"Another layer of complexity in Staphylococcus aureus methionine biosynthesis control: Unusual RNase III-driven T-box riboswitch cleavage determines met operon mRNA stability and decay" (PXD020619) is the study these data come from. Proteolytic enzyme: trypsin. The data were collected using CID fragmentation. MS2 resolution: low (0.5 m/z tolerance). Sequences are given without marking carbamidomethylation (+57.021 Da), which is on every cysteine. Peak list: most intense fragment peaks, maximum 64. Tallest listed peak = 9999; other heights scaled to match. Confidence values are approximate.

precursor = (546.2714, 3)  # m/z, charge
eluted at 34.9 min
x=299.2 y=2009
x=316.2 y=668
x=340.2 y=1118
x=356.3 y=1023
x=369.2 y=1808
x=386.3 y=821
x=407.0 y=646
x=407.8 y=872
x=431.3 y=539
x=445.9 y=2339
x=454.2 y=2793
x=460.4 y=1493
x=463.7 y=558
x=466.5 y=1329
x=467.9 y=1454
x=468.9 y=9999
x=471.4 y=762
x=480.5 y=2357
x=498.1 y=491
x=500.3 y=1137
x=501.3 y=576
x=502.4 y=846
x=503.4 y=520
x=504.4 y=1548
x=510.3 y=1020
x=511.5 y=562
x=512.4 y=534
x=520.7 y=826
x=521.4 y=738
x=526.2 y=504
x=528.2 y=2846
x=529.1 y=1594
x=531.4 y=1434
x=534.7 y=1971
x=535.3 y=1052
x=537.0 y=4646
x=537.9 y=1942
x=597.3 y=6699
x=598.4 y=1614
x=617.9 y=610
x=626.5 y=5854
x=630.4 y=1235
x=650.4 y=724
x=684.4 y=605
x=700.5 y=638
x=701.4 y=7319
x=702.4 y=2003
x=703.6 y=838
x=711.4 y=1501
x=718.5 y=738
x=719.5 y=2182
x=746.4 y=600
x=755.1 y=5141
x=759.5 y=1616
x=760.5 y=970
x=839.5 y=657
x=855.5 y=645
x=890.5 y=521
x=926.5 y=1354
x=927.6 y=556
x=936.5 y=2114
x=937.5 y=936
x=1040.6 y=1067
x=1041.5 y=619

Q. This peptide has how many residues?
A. The peptide has 16 residues.

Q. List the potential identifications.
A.
* KAGEPFAPGANPMHGR (prob. 0.99)

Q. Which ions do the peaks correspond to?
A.
y3: 369.2
y4: 500.3
y5: 597.3
y5++: 299.2
y6: 711.4
y6++: 356.3
y8: 839.5
y9: 936.5
y9++: 468.9
y10++: 504.4
y12++: 626.5
y14++: 719.5
y15++: 755.1
b4: 386.3
b6: 630.4
b7: 701.4
b9: 855.5
b10: 926.5
b10++: 463.7
b11: 1040.6
b11++: 520.7
b7-NH3: 684.4
y5 13C: 598.4
b7 13C: 702.4
b10 13C: 927.6
y9 13C: 937.5
b11 13C: 1041.5

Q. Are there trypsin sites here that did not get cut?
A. 1; cleavage was missed after K1.

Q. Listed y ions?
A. y3, y4, y5, y6, y8, y9, y10, y12, y14 and y15.